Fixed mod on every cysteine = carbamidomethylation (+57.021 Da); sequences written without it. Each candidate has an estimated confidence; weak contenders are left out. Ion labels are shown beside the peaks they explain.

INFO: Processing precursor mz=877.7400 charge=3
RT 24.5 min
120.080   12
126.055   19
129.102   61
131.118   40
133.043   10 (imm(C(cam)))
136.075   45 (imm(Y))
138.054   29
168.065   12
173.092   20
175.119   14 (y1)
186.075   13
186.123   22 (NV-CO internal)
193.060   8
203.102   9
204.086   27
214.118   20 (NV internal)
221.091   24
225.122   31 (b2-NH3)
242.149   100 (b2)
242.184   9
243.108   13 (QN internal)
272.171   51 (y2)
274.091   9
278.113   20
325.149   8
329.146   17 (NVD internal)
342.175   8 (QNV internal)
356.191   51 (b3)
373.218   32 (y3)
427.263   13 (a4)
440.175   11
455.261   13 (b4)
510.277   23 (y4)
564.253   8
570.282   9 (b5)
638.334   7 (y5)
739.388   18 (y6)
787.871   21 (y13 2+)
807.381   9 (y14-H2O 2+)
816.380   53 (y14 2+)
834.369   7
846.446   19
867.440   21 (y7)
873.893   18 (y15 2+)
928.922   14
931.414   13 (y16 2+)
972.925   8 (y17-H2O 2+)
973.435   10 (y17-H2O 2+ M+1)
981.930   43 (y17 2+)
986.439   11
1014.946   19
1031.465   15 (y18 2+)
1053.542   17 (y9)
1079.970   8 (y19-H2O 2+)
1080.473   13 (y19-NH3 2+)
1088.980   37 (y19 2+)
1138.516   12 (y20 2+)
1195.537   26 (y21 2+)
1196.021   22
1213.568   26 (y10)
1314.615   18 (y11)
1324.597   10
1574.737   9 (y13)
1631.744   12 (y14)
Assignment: IQNVDVTDDGPYTCSVQTQHTPR
Confidence in the match: secure, 99%
Other possibilities: nothing close
Formula: C109H171N33O41S
Calculated monoisotopic mass: 2630.2031 Da
Error: -1.9 ppm
Cleavages seen: 19 of 22
Protein's organism: Homo sapiens
Measured neutral mass: 2630.198 Da
Stretches of unproven order: I1-Q2, P11-Y12, S15-V16

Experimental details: Derived from Homo sapiens. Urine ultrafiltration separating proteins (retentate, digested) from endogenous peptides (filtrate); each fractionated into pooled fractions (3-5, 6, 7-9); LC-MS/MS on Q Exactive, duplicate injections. MS/MS fragmentation: HCD.